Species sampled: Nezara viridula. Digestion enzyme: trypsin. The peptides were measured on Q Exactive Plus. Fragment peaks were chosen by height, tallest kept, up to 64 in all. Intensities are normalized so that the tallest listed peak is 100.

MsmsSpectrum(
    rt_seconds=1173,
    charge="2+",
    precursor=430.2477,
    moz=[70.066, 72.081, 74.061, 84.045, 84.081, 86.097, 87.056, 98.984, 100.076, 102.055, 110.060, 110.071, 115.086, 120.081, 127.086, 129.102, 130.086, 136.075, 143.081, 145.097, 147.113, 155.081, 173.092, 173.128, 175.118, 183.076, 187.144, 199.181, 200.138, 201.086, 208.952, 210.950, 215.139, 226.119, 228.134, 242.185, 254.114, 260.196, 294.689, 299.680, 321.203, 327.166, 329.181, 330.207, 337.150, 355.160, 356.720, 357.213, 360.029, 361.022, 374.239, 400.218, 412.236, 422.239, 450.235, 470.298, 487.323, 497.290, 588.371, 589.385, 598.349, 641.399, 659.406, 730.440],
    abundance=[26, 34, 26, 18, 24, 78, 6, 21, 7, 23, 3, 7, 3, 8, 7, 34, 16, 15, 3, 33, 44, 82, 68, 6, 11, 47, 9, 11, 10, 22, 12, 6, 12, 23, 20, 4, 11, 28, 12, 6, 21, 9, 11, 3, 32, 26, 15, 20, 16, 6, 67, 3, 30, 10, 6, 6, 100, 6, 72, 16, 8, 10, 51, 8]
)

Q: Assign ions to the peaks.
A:
ion	m/z
y1 +K	147.113
y2 +L	260.196
y3 +N	374.239
y4 +L	487.323
y5 +T	588.371
y5(2+)	294.689
y6 +A	659.406
y6(2+)	330.207
y7 +A	730.440
b2 +EA	201.086
y1-18	129.102
y1-17	130.086
y2-18	242.185
y3-17	357.213
y4-17	470.298
y6-18	641.399
y6-18(2+)	321.203
y7-18(2+)	356.720
b2-18	183.076
b3-18	254.114
b4-18	355.160
a1	102.055
a2	173.092
internal-AA-28	115.086
internal-AA	143.081
internal-TL-28	187.144
internal-LN-28	200.138
internal-TL	215.139
internal-LN	228.134
internal-TLN	329.181
internal-ATLN	400.218
Imm-T	74.061
Imm-E-18	84.045
Imm-K-17	84.081
Imm-L/I	86.097
Imm-N	87.056

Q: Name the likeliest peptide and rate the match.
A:
1) EAATLNLK (0.99)

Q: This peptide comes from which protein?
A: Protein phosphatase PP2A regulatory subunit A (NEZAVI_LOCUS15418, A0A9P0HTL4), residues 462 to 469.

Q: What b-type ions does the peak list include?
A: b2.